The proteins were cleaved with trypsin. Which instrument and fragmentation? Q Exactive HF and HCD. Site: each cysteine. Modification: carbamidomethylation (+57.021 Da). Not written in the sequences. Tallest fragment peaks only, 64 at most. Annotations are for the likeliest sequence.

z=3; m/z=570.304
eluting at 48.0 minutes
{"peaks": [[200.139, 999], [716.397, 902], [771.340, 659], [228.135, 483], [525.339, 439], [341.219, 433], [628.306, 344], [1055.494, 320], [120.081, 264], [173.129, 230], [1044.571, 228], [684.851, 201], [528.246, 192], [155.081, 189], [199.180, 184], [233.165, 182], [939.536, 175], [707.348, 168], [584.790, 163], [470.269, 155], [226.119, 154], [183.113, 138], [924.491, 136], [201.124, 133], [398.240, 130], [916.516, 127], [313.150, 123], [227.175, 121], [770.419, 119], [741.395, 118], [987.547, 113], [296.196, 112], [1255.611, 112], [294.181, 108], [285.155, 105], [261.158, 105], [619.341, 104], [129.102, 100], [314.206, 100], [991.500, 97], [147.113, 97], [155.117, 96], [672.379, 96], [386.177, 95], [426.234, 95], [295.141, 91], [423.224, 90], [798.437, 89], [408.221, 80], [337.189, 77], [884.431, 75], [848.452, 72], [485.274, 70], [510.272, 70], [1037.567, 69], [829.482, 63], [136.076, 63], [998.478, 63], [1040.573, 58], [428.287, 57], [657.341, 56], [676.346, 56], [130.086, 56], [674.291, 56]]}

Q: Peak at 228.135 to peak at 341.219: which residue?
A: The two peaks differ by 113.084; this matches leucine or isoleucine (L/I), residue mass 113.084.

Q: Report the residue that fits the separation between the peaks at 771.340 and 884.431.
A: Peak-to-peak difference 113.091; matches leucine or isoleucine (L/I), residue mass 113.084.

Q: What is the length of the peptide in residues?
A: It has 15 residues.

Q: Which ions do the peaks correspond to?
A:
129.10 y1-H2O
130.09 y1-NH3
147.11 y1
173.13 int. LS-CO
183.11 int. LS-H2O
199.18 int. LL-CO
200.14 a2
201.12 int. LS
227.18 int. LL
228.14 b2
261.16 y2
285.16 int. IGN
296.20 int. LLS-H2O
314.21 int. LLS
341.22 b3
386.18 y6++
398.24 int. IGNL
528.25 y9++
584.79 y10++
628.31 y11++
674.29 y5
676.35 y12-NH3++
684.85 y12++
707.35 y6-CH4SO
741.40 y13++
771.34 y6
884.43 y7
991.50 y9-CH4SO
998.48 y8
1055.49 y9
1255.61 y11

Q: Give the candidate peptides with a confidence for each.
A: NLLLSIGNLPHEM[Oxidation]NK (confidence 0.90)
Likely co-fragmented peptide: LFASHLTPGLM[Oxidation]PPALK [z=3] - y4 428.29, y5 525.34, y6 672.38, b7 770.42, b9 924.49, y9 939.54